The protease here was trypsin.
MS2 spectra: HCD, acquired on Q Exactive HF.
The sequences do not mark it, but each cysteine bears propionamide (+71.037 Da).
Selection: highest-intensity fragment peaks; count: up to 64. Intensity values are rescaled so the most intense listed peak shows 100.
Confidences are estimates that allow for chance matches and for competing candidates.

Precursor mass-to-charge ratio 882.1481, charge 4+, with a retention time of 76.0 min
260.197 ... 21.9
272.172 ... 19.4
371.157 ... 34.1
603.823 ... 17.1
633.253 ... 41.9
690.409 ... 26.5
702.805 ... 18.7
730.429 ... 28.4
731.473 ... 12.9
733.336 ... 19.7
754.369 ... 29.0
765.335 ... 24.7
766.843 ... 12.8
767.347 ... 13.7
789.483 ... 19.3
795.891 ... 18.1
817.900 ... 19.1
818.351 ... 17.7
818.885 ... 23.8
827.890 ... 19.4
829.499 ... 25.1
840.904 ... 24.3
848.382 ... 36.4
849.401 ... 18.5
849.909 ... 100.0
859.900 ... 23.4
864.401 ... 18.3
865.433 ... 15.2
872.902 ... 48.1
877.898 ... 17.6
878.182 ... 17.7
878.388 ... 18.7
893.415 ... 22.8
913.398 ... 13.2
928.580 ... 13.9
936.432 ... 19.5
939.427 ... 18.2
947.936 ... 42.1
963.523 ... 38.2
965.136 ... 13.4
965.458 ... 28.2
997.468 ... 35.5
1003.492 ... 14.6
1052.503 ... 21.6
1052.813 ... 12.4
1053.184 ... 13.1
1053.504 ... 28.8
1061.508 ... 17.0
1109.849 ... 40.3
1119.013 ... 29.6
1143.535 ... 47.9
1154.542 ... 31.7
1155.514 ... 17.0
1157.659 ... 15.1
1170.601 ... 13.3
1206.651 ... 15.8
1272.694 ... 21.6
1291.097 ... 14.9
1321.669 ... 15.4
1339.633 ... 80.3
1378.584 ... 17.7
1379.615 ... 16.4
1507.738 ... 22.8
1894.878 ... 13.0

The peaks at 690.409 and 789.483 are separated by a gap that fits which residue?
The spacing comes out at 99.074. That corresponds to valine (V), residue mass 99.068.

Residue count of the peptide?
A total of 31 residues.

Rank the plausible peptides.
1) PTGDFDSKPSWADQVEEEGEDDKCVTSELLK: 90%

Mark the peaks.
y2 260.20
b4 371.16
y10^2 603.82
b6 633.25
y6 690.41
b13^2 702.81
y13^2 754.37
b14^2 766.84
b14^2 13C 767.35
y7 789.48
y14^2 818.89
b8 848.38
precursor-NH3^4 877.90
y23^3 893.42
b17-H2O^2 936.43
y16-NH3^2 939.43
y16^2 947.94
y8 963.52
y25^3 965.14
y17^2 997.47
y27^3 1052.50
y18^2 1061.51
y29^3 1109.85
y19^2 1119.01
y30^3 1143.54
y20^2 1154.54
y10 1206.65
y22^2 1291.10
y11 1321.67
y23^2 1339.63
y13 1507.74
y16 1894.88

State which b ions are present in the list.
b4, b6, b8, b13 and b14.

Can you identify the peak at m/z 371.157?
For m/z 371.157, the assignment is b4: the first 4 residues (PTGD), charge 1+.